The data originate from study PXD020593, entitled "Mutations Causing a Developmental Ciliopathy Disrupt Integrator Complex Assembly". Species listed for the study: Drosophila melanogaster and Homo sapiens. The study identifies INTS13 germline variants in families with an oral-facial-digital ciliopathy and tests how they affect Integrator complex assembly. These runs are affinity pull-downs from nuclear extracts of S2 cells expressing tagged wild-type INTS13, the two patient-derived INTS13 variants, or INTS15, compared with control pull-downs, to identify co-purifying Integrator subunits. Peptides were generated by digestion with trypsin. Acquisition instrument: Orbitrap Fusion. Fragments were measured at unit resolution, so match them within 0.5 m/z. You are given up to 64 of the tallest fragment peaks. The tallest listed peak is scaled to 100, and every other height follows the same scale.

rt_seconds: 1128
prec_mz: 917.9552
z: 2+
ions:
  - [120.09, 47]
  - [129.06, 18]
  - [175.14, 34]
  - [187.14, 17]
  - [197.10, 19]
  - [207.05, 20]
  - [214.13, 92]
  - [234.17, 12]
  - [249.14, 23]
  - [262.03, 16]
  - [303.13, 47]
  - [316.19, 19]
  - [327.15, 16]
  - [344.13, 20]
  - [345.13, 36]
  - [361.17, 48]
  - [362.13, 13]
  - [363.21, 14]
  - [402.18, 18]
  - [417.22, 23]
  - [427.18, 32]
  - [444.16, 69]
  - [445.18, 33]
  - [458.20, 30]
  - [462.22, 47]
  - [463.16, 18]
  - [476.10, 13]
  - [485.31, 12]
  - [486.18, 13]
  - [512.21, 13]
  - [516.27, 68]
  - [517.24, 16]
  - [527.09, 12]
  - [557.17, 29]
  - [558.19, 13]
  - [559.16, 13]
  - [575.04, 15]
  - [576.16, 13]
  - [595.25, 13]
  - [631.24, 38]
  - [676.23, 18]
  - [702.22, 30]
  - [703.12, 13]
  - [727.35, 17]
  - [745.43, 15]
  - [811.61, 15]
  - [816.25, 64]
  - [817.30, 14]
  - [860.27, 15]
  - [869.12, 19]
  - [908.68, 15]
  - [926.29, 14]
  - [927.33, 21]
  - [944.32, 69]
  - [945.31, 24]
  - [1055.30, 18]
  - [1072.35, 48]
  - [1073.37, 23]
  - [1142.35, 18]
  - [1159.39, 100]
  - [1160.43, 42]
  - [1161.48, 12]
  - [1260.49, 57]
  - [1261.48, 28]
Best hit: VNFTITSQQNADNVQR
Est. probability: 99%
Modifications: none | Formula: C76H123N25O28 | Calculated mass: 1833.8969 Da | Explained intensity: 70% | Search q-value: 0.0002 | Protein match: Double parked, isoform A (dup, Q7JVY2) | Neutral mass: 1833.896 Da | Residues whose order the peaks leave open: V1-N2
Fragment annotation: 175.14 is y1, 303.13 is y2, 402.18 is y3, 516.27 is y4, 631.24 is y5, 702.22 is y6, 816.25 is y7, 944.32 is y8, 1072.35 is y9, 1159.39 is y10, 1260.49 is y11, 811.61 is y14++, 214.13 is b2, 361.17 is b3, 462.22 is b4, 575.04 is b5, 676.23 is b6, 926.29 is y8-H2O, 927.33 is y8-NH3, 197.10 is b2-NH3, 344.13 is b3-NH3, 444.16 is b4-H2O, 557.17 is b5-H2O, 745.43 is b7-H2O, 120.09 is immonium F, 362.13 is b3 isotope, 463.16 is b4 isotope, 517.24 is y4 isotope, 703.12 is y6 isotope, 817.30 is y7 isotope, 945.31 is y8 isotope, 1073.37 is y9 isotope, 1160.43 is y10 isotope, 1261.48 is y11 isotope